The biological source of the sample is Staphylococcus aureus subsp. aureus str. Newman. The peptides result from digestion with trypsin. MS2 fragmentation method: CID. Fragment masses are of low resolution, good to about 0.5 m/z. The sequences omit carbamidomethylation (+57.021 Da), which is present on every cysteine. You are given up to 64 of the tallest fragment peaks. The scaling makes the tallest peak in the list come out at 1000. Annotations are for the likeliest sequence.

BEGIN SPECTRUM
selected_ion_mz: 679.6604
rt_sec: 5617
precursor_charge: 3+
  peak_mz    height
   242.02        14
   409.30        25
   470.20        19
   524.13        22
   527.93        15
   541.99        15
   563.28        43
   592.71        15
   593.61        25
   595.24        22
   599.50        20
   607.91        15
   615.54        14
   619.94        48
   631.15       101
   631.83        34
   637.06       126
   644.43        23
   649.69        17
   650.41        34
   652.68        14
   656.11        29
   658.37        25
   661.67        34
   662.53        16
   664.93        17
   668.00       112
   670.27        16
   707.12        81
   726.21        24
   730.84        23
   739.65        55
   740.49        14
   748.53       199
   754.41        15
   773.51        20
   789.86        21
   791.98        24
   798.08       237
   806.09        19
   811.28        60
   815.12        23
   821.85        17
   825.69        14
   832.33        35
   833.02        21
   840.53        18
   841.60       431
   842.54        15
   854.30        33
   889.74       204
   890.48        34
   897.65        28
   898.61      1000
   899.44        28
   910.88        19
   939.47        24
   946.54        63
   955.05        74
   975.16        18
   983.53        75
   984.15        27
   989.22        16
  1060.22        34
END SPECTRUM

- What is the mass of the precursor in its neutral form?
  2035.959 Da, the result of (m/z minus 1.00728) times 3.

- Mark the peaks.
  y3 (409.30); y5 (595.24); y7 (811.28); y8 (939.47); y10^2 (563.28); y11^2 (619.94); y14^2 (798.08); y15^2 (841.60); y16^2 (898.61); y17^2 (955.05); y17^3 (637.06); b16^2 (815.12); y6-17 (707.12); y17-18^3 (631.15); y13^2 or b15-18^2 (748.53); y16-18^2 or y16-17^2 (889.74)

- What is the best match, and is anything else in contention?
  AGINSVQELADKSEADMMK [0.99]

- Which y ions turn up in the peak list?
  y3, y5, y7, y8, y10, y11, y14, y15, y16 and y17.

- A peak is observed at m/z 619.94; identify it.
  At m/z 619.94: y11^2, corresponding to the last 11 residues (LADKSEADMMK), charge 2+.

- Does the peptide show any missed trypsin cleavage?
  1 (after K12).